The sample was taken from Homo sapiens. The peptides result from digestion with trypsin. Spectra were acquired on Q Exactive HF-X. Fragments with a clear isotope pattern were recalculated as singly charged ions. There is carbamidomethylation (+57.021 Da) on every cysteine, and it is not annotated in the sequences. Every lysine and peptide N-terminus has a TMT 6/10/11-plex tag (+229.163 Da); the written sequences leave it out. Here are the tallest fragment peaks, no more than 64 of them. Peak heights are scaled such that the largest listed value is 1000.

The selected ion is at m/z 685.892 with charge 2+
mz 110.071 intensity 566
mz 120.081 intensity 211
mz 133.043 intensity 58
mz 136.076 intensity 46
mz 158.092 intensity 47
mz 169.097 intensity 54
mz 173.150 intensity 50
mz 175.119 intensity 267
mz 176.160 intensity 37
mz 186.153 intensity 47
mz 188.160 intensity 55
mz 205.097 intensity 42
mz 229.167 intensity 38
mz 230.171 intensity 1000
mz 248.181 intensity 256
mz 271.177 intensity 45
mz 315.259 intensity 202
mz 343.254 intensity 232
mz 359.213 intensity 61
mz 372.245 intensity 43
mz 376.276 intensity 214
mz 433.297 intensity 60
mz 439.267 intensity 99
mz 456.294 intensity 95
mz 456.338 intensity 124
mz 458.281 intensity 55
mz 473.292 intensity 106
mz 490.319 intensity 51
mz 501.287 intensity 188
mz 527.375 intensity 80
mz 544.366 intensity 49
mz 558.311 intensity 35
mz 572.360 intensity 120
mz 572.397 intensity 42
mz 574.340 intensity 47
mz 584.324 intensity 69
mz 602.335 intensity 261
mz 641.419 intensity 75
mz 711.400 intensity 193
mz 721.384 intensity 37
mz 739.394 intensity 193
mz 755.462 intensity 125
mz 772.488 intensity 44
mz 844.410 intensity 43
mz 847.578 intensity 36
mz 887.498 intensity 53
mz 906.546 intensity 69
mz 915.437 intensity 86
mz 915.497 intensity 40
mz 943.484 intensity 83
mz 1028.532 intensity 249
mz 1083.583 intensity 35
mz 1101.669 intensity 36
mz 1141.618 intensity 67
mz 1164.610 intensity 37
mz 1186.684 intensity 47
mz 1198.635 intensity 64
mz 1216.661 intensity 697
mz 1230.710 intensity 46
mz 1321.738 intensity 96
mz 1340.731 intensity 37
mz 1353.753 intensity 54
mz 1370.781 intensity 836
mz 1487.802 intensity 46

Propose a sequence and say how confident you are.
ILANNCPALR [0.99]

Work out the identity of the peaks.
230.171 is whole tag; 1370.781 is p; 175.119 is y1; 1028.532 is y9; 343.254 is b1; 315.259 is a1; 755.462 is b5; 456.338 is b2; 439.267 is y4-17; 456.294 is y4; 527.375 is b3; 641.419 is b4; 133.043 is imm C(cam); 887.498 is a6; 158.092 is y1-17; 271.177 is y2-17; 844.410 is y7; 915.497 is b6; 1083.583 is b8

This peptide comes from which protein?
Large ribosomal subunit protein eL30 (RPL30, P62888), residues 47 to 56.

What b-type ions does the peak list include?
b1, b2, b3, b4, b5, b6 and b8.

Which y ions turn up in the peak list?
y1, y4, y7 and y9.